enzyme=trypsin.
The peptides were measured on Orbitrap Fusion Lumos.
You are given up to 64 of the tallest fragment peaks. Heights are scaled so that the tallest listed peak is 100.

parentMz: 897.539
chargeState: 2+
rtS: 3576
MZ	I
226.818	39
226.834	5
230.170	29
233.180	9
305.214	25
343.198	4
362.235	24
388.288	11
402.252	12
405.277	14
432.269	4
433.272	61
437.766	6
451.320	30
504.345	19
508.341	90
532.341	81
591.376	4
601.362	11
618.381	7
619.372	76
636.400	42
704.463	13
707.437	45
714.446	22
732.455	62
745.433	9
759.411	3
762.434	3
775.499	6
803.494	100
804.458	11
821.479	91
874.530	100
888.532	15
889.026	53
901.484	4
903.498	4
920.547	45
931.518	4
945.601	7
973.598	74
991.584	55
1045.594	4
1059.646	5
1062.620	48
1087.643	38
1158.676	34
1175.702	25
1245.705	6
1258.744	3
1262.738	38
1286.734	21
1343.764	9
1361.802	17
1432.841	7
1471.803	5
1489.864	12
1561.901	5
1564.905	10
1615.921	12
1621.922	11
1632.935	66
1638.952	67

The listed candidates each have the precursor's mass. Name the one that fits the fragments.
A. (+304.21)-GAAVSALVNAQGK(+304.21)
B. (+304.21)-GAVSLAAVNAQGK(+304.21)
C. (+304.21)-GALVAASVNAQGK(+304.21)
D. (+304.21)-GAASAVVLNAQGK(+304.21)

The peptide is (+304.21)-GAVSLAAVNAQGK(+304.21) (B).

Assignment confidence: 99%
Labelled peaks: 803.49 b6, 874.53 b7, 821.48 y5, 508.34 y2, 532.34 b3, 619.37 b4, 973.60 b8, 732.46 b5, 433.27 b2, 991.58 y7, 889.03 precursor-17^2, 1062.62 y8, 707.44 y4, 920.55 y6, 636.40 y3, 1262.74 y10, 1087.64 b9, 1158.68 b10, 451.32 y1, 305.21 tag ion, 1175.70 y9, 362.24 b1, 714.45 b5-18, 1286.73 b11, 504.35 a3, 1361.80 y11, 888.53 precursor-18^2, 405.28 a2, 704.46 a5, 804.46 y5-17, 601.36 b4-18, 1343.76 b12, 1432.84 y12, 945.60 a8, 1245.71 y10-17, 775.50 a6, 1059.65 a9, 591.38 a4, 343.20 int(SLAA), 1045.59 y8-17, 1258.74 a11